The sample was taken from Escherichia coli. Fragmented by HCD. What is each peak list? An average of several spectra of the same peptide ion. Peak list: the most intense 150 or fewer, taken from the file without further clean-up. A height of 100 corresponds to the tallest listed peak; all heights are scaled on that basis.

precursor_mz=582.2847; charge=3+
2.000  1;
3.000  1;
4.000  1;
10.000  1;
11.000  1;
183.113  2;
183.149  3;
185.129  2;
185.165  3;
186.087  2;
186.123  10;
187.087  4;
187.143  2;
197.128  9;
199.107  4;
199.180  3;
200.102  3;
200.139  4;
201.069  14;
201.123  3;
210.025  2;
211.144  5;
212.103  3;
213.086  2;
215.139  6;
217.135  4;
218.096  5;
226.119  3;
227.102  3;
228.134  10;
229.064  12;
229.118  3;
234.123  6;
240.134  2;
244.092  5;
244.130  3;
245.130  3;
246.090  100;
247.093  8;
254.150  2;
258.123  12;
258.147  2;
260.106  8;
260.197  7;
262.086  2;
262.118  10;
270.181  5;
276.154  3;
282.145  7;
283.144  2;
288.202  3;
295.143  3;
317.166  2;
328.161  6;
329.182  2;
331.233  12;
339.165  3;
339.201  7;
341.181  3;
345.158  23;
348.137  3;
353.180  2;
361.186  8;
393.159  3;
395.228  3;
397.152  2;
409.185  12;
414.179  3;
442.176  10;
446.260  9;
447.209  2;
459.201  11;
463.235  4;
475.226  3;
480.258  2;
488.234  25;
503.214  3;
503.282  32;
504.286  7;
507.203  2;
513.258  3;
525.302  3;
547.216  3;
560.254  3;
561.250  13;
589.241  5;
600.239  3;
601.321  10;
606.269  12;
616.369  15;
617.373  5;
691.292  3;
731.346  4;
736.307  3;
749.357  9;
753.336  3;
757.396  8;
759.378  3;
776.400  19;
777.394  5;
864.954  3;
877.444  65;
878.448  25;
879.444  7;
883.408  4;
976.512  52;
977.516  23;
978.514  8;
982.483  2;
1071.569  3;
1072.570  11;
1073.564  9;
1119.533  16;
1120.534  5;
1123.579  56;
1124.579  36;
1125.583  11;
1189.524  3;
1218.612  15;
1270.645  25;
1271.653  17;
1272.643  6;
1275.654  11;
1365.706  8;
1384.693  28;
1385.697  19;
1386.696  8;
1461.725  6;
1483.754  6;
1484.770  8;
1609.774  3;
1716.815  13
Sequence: M(+15.99)NVNFFVTC(+57.02)IGDALK - near certain, 99%
PTMs: oxidation on M1 and carbamidomethylation on C9
Calculated monoisotopic mass: 1743.8324 Da
Share of listed intensity explained: 47%
Species: Escherichia coli
Stretches of unproven order: M1-N2, L14-K15
Fragment matches:
| m/z | ion |
|---|---|
| 244.092 | int GDA |
| 260.197 | y2 |
| 262.086 | b2 |
| 328.161 | int NVN |
| 331.233 | y3 |
| 361.186 | int VNF |
| 409.185 | int NFF |
| 446.260 | y4 |
| 475.226 | int NVNF |
| 503.282 | y5 |
| 504.286 | y5 M+1 |
| 616.369 | y6 |
| 617.373 | y6 M+1 |
| 776.400 | y7 |
| 777.394 | y7 M+1 |
| 877.444 | y8 |
| 878.448 | y8 M+1 |
| 879.444 | y8 M+2 |
| 976.512 | y9 |
| 977.516 | y9 M+1 |
| 978.514 | y9 M+2 |
| 1123.579 | y10 |
| 1124.579 | y10 M+1 |
| 1125.583 | y10 M+2 |
| 1270.645 | y11 |
| 1271.653 | y11 M+1 |
| 1272.643 | y11 M+2 |
| 1384.693 | y12 |
| 1385.697 | y12 M+1 |
| 1386.696 | y12 M+2 |
| 1483.754 | y13 |
| 1484.770 | y13 M+1 |